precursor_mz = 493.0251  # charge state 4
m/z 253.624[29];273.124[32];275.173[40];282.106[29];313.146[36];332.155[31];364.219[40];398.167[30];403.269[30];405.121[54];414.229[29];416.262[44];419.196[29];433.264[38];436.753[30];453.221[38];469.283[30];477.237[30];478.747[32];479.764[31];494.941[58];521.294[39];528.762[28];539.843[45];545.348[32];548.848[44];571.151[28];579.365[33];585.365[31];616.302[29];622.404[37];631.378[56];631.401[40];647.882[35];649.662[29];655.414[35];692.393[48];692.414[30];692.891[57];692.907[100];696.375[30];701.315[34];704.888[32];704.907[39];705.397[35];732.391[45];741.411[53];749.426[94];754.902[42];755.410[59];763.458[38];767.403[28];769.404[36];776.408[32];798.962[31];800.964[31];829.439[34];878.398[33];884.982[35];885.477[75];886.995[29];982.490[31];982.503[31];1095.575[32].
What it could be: {"TVGDVNTDRPGLLDLKGKA": "90%"}
PTMs: none; Chemical formula: C84H145N25O29; Calculated monoisotopic mass: 1968.0640 Da; Precursor mass error: +3.7 ppm; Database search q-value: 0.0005; Protein match: Acyl-CoA-binding protein (Dbi, P31786); Location: 36-54; Observed mass: 1968.071 Da; Order taken from the database: T1-V2, G3-D4, T7-L13, D14-L15, G17-A19
Labelled peaks:
m/z 253.624[29] <?>;273.124[32] <?>;275.173[40] <y3>;282.106[29] <?>;313.146[36] <?>;332.155[31] <?>;364.219[40] <y7-NH3^2>;398.167[30] <?>;403.269[30] <y4>;405.121[54] <?>;414.229[29] <?>;416.262[44] <?>;419.196[29] <?>;433.264[38] <?>;436.753[30] <?>;453.221[38] <?>;469.283[30] <?>;477.237[30] <?>;478.747[32] <?>;479.764[31] <?>;494.941[58] <?>;521.294[39] <?>;528.762[28] <?>;539.843[45] <?>;545.348[32] <?>;548.848[44] <?>;571.151[28] <?>;579.365[33] <?>;585.365[31] <?>;616.302[29] <?>;622.404[37] <?>;631.378[56] <y6>;631.401[40] <?>;647.882[35] <?>;649.662[29] <?>;655.414[35] <?>;692.393[48] <y13^2>;692.414[30] <?>;692.891[57] <y13^2 iso1>;692.907[100] <?>;696.375[30] <?>;701.315[34] <?>;704.888[32] <?>;704.907[39] <?>;705.397[35] <?>;732.391[45] <?>;741.411[53] <?>;749.426[94] <y14^2>;754.902[42] <?>;755.410[59] <?>;763.458[38] <?>;767.403[28] <?>;769.404[36] <?>;776.408[32] <?>;798.962[31] <y15^2>;800.964[31] <?>;829.439[34] <?>;878.398[33] <?>;884.982[35] <y17^2>;885.477[75] <?>;886.995[29] <?>;982.490[31] <?>;982.503[31] <?>;1095.575[32] <?>.

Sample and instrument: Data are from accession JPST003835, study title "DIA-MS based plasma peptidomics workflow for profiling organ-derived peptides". Organism of origin: Mus musculus. Experimental condition: material: plasma; extract: endogenous peptide extract. These are peptides measured without any protease digest. Spectra were acquired on timsTOF HT.